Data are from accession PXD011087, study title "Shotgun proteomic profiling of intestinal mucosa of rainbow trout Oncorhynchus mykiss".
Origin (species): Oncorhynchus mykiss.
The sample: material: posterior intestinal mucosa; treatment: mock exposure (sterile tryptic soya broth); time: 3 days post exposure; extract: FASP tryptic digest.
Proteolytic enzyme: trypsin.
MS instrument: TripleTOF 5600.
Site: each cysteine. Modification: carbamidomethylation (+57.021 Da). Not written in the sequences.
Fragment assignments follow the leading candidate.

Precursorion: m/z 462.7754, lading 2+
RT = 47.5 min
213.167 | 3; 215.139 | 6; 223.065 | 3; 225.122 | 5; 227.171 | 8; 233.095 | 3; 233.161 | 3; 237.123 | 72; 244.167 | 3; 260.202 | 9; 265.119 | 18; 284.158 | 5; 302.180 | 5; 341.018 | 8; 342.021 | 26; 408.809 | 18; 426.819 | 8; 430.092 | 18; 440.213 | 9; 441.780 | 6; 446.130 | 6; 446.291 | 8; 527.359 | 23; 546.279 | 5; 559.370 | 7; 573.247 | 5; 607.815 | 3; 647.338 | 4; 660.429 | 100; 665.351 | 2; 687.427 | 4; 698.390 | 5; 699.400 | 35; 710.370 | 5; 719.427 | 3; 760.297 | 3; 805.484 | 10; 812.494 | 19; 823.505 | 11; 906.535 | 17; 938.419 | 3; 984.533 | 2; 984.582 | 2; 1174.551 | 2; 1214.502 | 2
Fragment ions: y6 (660.429), a2 (237.123), b2 (265.119), y7 (823.505), y7-H2O (805.484), y2 (260.202), y4 (446.291), y5 (559.370), y4-NH3^2+ (215.139), b6-H2O (647.338), b6 (665.351)
Interpretation: TYTLSVIK
Estimated probability: 0.99
Not ruled out: nothing close
Calculated mass: 923.5328 Da | Explained intensity: 48% | Backbone bonds with an ion: 5 of 7 | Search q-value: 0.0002